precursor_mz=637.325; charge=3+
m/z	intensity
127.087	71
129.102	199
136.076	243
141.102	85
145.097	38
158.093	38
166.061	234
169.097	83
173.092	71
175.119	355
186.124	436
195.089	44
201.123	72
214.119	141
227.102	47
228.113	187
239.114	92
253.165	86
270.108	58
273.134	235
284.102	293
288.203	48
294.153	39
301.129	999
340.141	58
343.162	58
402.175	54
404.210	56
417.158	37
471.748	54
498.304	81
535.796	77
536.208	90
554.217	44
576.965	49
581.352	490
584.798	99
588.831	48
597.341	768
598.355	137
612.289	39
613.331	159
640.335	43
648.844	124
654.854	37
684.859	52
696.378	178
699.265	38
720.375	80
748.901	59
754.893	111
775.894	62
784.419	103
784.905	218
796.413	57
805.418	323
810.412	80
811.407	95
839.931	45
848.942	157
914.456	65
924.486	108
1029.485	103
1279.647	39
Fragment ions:
* 301.129 = b_2
* 597.341 = y_10^2+
* 581.352 = y_5
* 175.119 = y_1
* 805.418 = y_14^2+
* 136.076 = imm(Y)
* 273.134 = a_2
* 696.378 = y_6
* 754.893 = y_13^2+
* 924.486 = y_8
* 811.407 = y_7
* 239.114 = internal HT
* 498.304 = internal DIRI
* 173.092 = internal TA
* 796.413 = y_14-H2O^2+
* 402.175 = b_3
* 288.203 = y_2
* 588.831 = y_10-NH3^2+
* 195.089 = internal GH
* 145.097 = internal TA-CO
* 158.093 = y_1-NH3
* 417.158 = internal TAED
* 654.854 = y_11^2+
Putative peptide: YHTAEDIRIDDGHVLR, firm
Molecular formula: C82H128N26O27; Monoisotopic mass: 1908.9442 Da; Bond coverage: 10 of 15; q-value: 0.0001; From protein: Cyanovirin-N domain-containing protein (AA0117_g3940, A0A4Q4NM24); Measured neutral mass: 1908.953 Da

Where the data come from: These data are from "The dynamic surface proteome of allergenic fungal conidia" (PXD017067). Conditions of this sample: organism: Alternaria alternata; material: resting conidia. The protein sample was treated with trypsin for digestion. Measurements were performed with Q Exactive as the instrument.